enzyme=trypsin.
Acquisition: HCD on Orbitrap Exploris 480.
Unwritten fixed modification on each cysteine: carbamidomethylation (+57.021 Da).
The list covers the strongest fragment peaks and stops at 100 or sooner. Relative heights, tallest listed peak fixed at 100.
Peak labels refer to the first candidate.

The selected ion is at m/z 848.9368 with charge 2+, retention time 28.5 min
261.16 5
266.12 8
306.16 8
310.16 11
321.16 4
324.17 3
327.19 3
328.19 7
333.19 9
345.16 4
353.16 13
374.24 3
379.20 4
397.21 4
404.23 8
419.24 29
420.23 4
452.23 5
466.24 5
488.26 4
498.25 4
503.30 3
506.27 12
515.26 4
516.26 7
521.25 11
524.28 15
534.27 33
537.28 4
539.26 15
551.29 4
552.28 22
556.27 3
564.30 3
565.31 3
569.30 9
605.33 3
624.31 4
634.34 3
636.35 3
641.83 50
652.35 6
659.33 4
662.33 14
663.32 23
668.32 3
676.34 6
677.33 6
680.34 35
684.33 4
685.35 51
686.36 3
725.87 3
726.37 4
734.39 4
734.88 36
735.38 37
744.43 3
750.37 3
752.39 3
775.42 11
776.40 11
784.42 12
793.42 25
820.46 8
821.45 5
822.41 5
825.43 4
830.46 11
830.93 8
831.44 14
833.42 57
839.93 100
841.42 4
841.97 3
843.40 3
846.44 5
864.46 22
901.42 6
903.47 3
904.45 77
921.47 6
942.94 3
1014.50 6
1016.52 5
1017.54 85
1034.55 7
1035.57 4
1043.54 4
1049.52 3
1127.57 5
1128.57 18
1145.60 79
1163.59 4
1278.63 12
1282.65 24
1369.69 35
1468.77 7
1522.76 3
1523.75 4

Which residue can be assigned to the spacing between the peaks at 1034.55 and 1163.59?
The separation is 129.04, consistent with glutamate (E) at residue mass 129.04.

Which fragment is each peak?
[(306.16, "y2"), (419.24, "y3"), (534.27, "y4"), (663.32, "y5"), (776.40, "y6"), (833.42, "y7"), (904.45, "y8"), (1017.54, "y9"), (1145.60, "y10"), (1282.65, "y11"), (641.83, "y11++"), (1369.69, "y12"), (685.35, "y12++"), (1468.77, "y13"), (734.88, "y13++"), (784.42, "y14++"), (328.19, "b3"), (552.28, "b5"), (680.34, "b6"), (793.42, "b7"), (397.21, "b7++"), (864.46, "b8"), (921.47, "b9"), (1034.55, "b10"), (1163.59, "b11"), (1278.63, "b12"), (1522.76, "b14"), (516.26, "y4-H2O"), (1127.57, "y10-H2O"), (1128.57, "y10-NH3"), (564.30, "y10-H2O++"), (676.34, "y12-H2O++"), (725.87, "y13-H2O++"), (726.37, "y13-NH3++"), (662.33, "b6-H2O"), (775.42, "b7-H2O"), (846.44, "b8-H2O"), (903.47, "b9-H2O"), (524.28, "a5"), (839.93, "prec-H2O++"), (266.12, "int(HQ)"), (324.17, "int(VSH)"), (353.16, "int(SHQ)"), (452.23, "int(VSHQ)"), (466.24, "int(SHQL)"), (735.38, "y13++ M+1")]

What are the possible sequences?
EVVSHQLAGIEDLMR, 0.99

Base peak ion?
m/z 839.93 is due to prec-H2O++, that is, the whole peptide after loss of water.

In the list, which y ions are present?
y2, y3, y4, y5, y6, y7, y8, y9, y10, y11, y12, y13 and y14.

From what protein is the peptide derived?
Uncharacterized protein (HNV28_16240, A0A7Y4MRR7), residues 196 to 210 (not unique: other genes encoding it, 1).

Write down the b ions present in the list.
b3, b5, b6, b7, b8, b9, b10, b11, b12 and b14.